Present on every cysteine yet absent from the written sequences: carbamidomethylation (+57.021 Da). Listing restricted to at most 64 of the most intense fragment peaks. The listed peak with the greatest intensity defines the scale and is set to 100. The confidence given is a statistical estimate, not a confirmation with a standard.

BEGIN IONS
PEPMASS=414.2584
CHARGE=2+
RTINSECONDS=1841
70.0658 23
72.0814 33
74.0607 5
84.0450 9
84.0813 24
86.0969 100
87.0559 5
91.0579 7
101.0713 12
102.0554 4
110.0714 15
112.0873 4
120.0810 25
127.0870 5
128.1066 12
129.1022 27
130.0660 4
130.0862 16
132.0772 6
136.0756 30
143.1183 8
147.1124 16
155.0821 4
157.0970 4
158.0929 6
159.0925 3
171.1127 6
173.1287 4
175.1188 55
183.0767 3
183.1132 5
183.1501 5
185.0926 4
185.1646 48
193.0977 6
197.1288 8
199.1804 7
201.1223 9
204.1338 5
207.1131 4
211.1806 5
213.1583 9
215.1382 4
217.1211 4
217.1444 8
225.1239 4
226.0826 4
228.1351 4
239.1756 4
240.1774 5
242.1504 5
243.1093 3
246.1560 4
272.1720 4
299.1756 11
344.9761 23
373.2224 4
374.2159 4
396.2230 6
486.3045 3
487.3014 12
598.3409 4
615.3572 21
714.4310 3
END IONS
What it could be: {"IVQLQAR": "secure"}
Calculated mass: 826.5025 Da
Error: -0.3 ppm
Matched intensity: 45%
Bonds covered: 6 of 6
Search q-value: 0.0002
Protein: Unconventional myosin-VIIb (Myo7b, Q99MZ6)
Protein positions: 836-842
Species: Mus musculus
Measured neutral mass: 826.502 Da
Residues whose order the peaks leave open: none
Peak assignments: 86.0969 imm L/I; 175.1188 y1; 185.1646 a2; 72.0814 imm V; 615.3572 y5; 101.0713 imm Q; 487.3014 y4; 84.0450 imm Q-NH3; 213.1583 b2; 158.0929 y1-NH3; 242.1504 internal QL; 246.1560 y2; 374.2159 y3; 228.1351 internal VQ; 112.0873 imm R-NH3; 598.3409 y5-NH3; 714.4310 y6

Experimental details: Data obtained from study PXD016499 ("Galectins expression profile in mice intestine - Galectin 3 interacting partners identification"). The sample under study is from Mus musculus. The sample: strain: C57BL/6; material: jejunum enterocytes. Digestion: trypsin. Fragmentation type: HCD.